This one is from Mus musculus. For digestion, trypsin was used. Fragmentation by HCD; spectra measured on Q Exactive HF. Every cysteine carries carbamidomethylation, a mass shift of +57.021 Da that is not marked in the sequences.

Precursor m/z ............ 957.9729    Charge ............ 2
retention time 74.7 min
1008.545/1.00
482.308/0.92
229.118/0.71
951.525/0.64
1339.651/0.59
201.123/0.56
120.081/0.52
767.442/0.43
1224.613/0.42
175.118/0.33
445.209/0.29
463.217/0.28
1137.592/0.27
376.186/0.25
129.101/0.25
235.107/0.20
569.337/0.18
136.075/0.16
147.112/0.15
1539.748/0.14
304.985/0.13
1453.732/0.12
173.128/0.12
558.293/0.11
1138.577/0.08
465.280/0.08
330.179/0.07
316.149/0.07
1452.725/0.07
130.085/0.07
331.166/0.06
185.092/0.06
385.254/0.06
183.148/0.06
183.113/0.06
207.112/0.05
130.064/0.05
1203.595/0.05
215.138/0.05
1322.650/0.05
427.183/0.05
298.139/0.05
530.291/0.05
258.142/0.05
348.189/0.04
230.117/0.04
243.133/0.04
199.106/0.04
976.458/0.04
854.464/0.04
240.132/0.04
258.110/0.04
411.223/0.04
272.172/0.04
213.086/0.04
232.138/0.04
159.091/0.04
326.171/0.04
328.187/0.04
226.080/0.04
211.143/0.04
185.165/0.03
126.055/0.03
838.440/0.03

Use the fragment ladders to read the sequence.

Given a precursor m/z of 957.9729 and a charge of 2+, the neutral mass equals 1913.931 Da.

y ladder as read from the C-terminus, with water plus a proton (19.018) as the base:
y1 175.118: +156.100 = R
y3 385.254: +210.136 = maybe L/I + P; order not shown
y4 482.308: +97.054 = P
y5 569.337: +87.029 = S
y7 767.442: +198.105 = maybe P + T; order not shown
y8 854.464: +87.022 = S
y9 951.525: +97.061 = P
y10 1008.545: +57.020 = G
y11 1137.592: +129.047 = E
y12 1224.613: +87.021 = S
y13 1339.651: +115.038 = D
y14 1452.725: +113.074 = L/I
y15 1539.748: +87.023 = S
Remaining mass between the last y ion and MH+: 375.19 = an unread stretch

b ions: N-terminus first, starting mass one proton (1.007):
b2 229.118: +228.111 = maybe D + L/I, or E + V, or M + P; order not shown
b3 376.186: +147.068 = F
b4 463.217: +87.031 = S

From these steps alone: (228.111 Da)FSLDSEGPS(198.105 Da)SP(210.136 Da)R. Mass does not tell L from I, so L stands for either.

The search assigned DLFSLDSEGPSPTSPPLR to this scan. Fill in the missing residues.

DL weighs 228.111, for the gap of 228.111.
PT weighs 198.100, for the gap of 198.105.
PL weighs 210.137, for the gap of 210.136.
Calculated mass 1913.937 Da; observed 1913.931 Da.

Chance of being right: 99%
Assigned peaks:
- y10, 1008.545
- y4, 482.308
- b2, 229.118
- y9, 951.525
- y13, 1339.651
- a2, 201.123
- immonium F, 120.081
- y7, 767.442
- y12, 1224.613
- y1, 175.118
- b4-H2O, 445.209
- b4, 463.217
- y11, 1137.592
- b3, 376.186
- internal FS, 235.107
- y5, 569.337
- y15, 1539.748
- y14 isotope, 1453.732
- b5-H2O, 558.293
- y4-NH3, 465.280
- internal SLD, 316.149
- y14, 1452.725
- internal PS, 185.092
- y3, 385.254
- internal PL-CO, 183.148
- internal FS-CO, 207.112
- internal SLD-H2O, 298.139
- a3, 348.189
- internal PT, 199.106
- y8, 854.464
- internal PL, 211.143